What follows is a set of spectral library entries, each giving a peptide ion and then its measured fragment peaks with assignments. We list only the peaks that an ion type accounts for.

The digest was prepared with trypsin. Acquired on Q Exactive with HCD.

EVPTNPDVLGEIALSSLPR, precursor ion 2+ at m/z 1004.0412
171.112	12	internal LG
175.118	9	y1
181.097	19	internal PT-H2O
199.107	17	internal PT
201.123	15	a2
212.102	36	internal NP
213.087	7	internal PD
216.098	8	internal TN
229.116	10	b2
272.171	22	y2
295.139	63	internal PTN-H2O
312.156	16	internal PDV
313.150	67	internal PTN
472.286	8	y4
525.231	18	internal PTNPD
559.319	21	y5
624.300	13	internal PTNPDV
672.405	13	y6
733.913	7	y14^2+
743.441	25	y7
856.528	20	y8
889.982	16	y17^2+
890.486	20	y17^2+ isotope
1042.588	87	y10
1155.671	60	y11
1254.742	20	y12
1369.773	9	y13
1466.820	100	y14
1580.850	8	y15
Probability: 99%

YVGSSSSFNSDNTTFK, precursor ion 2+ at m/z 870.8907
120.081	6	imm. F
129.102	4	y1-H2O
130.086	3	y1-NH3
136.075	73	imm. Y
145.061	5	internal GS
147.113	7	y1
157.061	4	internal SS-H2O
175.071	2	internal SS
235.144	100	a2
263.138	28	b2
277.155	2	y2-NH3
294.180	8	y2
320.160	11	b3
389.180	3	b4-H2O
395.228	8	y3
496.274	6	y4
610.319	13	y5
650.277	2	b7-H2O
725.348	7	y6
812.377	15	y7
909.388	4	y8-NH3
926.420	19	y8
1073.487	14	y9
1160.521	13	y10
1247.552	11	y11
1334.583	8	y12
1461.610	4	y14-NH3
1478.640	19	y14
Probability: 99%